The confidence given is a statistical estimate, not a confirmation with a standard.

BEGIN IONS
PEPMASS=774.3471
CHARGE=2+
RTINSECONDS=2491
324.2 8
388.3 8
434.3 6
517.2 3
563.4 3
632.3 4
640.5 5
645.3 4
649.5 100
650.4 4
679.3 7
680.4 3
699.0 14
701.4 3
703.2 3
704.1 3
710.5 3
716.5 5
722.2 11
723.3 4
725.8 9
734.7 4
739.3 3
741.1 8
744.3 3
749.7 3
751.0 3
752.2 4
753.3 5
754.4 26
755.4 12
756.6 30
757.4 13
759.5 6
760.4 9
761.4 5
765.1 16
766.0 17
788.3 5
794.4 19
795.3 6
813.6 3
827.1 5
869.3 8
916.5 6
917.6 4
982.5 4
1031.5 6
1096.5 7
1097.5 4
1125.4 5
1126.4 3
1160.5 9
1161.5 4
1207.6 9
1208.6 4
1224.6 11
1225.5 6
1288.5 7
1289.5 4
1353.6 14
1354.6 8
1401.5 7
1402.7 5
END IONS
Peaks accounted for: 754.4 = y7 | 869.3 = y8 +D | 982.5 = y9 +I | 1096.5 = y10 +N | 1224.6 = y11 +Q | 1353.6 = y12 +E | 324.2 = b2 +(cam)-HE | 679.3 = b5 +QNI | 794.4 = b6 +D | 1125.4 = b10 | 1288.5 = b11 +Y | 1401.5 = b12 +I | 1207.6 = y11-NH3 | 434.3 = b3-H2O | 680.4 = b5 M+1 | 755.4 = y7 M+1 | 795.3 = b6 M+1 | 1126.4 = b10 M+1 | 1208.6 = y11-NH3 M+1 | 1225.5 = y11 M+1 | 1289.5 = b11 M+1 | 1354.6 = y12 M+1 | 1402.7 = b12 M+1
Call: (cam)-HEQNIDC(cam)GGGYIK (65%); or H(cam)EQNIDC(cam)GGGYIK (20%)
Localization is not certain.
Neutral mass: 1546.680 Da

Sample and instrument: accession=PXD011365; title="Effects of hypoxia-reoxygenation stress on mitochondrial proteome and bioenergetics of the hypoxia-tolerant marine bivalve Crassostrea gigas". The sample was sourced from Magallana gigas. Digestion enzyme: trypsin. Precursor fragmentation: CID. Fragment tolerance: 0.5 m/z.